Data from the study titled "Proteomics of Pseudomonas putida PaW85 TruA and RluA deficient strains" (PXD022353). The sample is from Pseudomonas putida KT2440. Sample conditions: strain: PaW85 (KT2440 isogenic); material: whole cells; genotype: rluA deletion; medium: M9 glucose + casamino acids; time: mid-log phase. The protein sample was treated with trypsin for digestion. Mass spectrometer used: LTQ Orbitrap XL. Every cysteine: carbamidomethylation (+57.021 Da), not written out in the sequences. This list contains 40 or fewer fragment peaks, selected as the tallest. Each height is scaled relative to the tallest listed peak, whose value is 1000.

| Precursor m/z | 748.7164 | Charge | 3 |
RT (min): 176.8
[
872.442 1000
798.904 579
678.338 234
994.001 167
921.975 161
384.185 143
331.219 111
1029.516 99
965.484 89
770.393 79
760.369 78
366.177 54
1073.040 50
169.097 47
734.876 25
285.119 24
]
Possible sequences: {"VSAGSVFGALPLNVGDQADDRR": "high, 99%"}
Modifications: none; Molecular formula: C95H154N30O33; Error: -0.9 ppm; Protein's organism: Pseudomonas putida; Precursor neutral mass: 2243.127 Da; Stretches of unproven order: P11-D16, Q17-D20
Peak labels: {"b2-H2O": 169.097, "y2": 331.219, "b5-H2O": 384.185, "y12²⁺": 678.338, "y13²⁺": 734.876, "y6": 760.369, "y14²⁺": 770.393, "y15²⁺": 798.904, "y16²⁺": 872.442, "y17²⁺": 921.975, "y18²⁺": 965.484, "y19²⁺": 994.001, "y20²⁺": 1029.516, "y21²⁺": 1073.040}